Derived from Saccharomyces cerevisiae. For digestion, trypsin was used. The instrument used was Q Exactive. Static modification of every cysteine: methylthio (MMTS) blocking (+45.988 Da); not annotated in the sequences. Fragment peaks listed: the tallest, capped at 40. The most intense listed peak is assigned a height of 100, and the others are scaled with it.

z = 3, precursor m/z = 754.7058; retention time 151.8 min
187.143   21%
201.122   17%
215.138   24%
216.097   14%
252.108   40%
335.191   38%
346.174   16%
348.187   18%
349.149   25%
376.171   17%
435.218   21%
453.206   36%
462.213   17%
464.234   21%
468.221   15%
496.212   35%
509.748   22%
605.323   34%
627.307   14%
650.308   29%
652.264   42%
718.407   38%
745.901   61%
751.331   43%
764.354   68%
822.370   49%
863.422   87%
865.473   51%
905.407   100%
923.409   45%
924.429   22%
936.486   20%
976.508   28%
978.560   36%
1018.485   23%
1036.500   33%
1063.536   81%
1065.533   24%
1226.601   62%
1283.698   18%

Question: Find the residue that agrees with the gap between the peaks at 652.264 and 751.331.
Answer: The distance between the peaks is 99.067, which fits the residue mass of valine (V), 99.068.

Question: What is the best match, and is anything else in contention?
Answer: HNPTSDVATLYSLVNWESTK (firm, 99%)

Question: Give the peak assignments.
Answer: 905.41 (b9-H2O); 863.42 (y7); 1063.54 (y9); 764.35 (y6); 1226.60 (y10); 822.37 (b8); 923.41 (b9); 751.33 (b7); 652.26 (b6); 252.11 (b2); 335.19 (y3); 453.21 (b9-H2O++); 1036.50 (b10); 650.31 (y5); 976.51 (y8); 215.14 (internal TL); 1018.49 (b10-H2O); 509.75 (b10-H2O++); 187.14 (internal TL-CO); 464.23 (y4); 462.21 (b9++); 201.12 (internal SL); 376.17 (b7++)

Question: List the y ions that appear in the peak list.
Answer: y3, y4, y5, y6, y7, y8, y9 and y10.

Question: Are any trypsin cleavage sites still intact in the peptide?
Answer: It has none.

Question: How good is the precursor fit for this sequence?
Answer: Calculated m/z: 754.7061; error: -0.4 ppm.

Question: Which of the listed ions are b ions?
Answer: b2, b6, b7, b8, b9 and b10.